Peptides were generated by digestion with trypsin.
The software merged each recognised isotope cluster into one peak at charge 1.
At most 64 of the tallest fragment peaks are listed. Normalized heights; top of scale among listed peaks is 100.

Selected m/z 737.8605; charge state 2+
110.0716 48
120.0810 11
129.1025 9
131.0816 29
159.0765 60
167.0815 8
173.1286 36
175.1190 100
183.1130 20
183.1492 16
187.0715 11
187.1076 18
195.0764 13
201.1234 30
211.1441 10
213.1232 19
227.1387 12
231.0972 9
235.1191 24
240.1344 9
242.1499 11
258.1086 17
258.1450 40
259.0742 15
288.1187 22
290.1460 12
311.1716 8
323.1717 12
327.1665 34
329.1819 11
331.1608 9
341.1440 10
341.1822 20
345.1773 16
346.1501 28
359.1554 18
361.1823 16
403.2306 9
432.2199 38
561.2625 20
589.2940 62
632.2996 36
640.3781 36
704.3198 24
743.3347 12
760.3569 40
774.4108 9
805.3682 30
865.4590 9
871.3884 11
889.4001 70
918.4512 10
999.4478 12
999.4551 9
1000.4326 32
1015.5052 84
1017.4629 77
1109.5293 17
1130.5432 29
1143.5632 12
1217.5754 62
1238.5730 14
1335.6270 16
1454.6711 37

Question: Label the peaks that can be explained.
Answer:
- 175.1190: y(1)
- 290.1460: y(2)
- 361.1823: y(3)
- 432.2199: y(4)
- 561.2625: y(5)
- 632.2996: y(6)
- 760.3569: y(7)
- 889.4001: y(8)
- 1017.4629: y(9)
- 1130.5432: y(10)
- 1217.5754: y(11)
- 159.0765: b(2)
- 258.1450: b(3)
- 345.1773: b(4)
- 743.3347: y(7)-NH3
- 871.3884: y(8)-H2O
- 999.4478: y(9)-H2O
- 1000.4326: y(9)-NH3
- 240.1344: b(3)-H2O
- 327.1665: b(4)-H2O
- 131.0816: a(2)
- 173.1286: internal SL-CO
- 183.1130: internal SL-H2O
- 187.0715: internal AD
- 187.1076: internal VS
- 201.1234: internal SL
- 242.1499: internal LQ
- 258.1086: internal QE
- 311.1716: internal SLQ-H2O
- 329.1819: internal SLQ

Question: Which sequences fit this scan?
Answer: SAVSLQEQAEAADR
P(correct): 99%
Alternatives: nothing close